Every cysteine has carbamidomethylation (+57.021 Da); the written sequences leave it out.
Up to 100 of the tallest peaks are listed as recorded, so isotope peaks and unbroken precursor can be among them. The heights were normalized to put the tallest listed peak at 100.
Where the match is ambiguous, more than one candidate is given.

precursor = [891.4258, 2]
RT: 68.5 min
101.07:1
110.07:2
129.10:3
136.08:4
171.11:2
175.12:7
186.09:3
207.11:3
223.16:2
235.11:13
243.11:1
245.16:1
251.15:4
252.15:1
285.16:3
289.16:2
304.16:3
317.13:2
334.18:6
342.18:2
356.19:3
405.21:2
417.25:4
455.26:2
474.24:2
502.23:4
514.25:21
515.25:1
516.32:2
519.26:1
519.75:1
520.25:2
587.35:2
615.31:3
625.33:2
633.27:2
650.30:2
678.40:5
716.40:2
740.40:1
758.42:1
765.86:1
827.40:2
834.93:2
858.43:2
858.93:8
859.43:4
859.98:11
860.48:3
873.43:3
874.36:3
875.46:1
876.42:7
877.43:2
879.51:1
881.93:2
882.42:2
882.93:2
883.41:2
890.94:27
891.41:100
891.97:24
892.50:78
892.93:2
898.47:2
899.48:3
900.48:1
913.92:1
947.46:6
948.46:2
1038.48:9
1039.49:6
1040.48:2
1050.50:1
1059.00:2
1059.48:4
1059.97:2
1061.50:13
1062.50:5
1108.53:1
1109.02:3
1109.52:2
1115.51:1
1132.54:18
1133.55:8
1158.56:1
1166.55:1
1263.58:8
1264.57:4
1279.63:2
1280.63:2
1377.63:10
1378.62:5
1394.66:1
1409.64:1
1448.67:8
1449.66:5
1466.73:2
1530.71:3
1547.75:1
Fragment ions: 136.08 is Imm-Y, 171.11 is internal AV, 175.12 is y1, 186.09 is internal AN, 207.11 is a2, 235.11 is b2, 285.16 is internal VAN, 304.16 is y2, 317.13 is internal ANM, 334.18 is b3, 356.19 is internal AVAN, 405.21 is b4, 417.25 is y3, 474.24 is y8^2, 502.23 is b5-NH3, 516.32 is y4, 519.26 is b5, 587.35 is y5, 633.27 is b6-NH3, 650.30 is b6, 716.40 is y6, 765.86 is y14-NH3^2, 876.42 is y7, 877.43 is y7 M+1, 947.46 is y8, 948.46 is y8 M+1, 1061.50 is y9, 1062.50 is y9 M+1, 1115.51 is y10-NH3, 1132.54 is y10, 1133.55 is y10 M+1, 1263.58 is y11, 1264.57 is y11 M+1, 1377.63 is y12, 1378.62 is y12 M+1, 1448.67 is y13, 1530.71 is y14-NH3, 1547.75 is y14
Possible peptides:
- YAVANMANACEAVIER: 90%
Modified residues: only the fixed ones
Molecular formula: C74H120N22O25S2
Protein's organism: Bacteroides intestinalis
Stretches of unproven order: Y1-A2

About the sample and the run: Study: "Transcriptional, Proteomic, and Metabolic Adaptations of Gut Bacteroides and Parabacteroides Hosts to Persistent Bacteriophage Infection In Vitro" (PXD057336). The proteins underwent trypsin digestion. Fragmentation was carried out by HCD, with Orbitrap Exploris 480 as the instrument.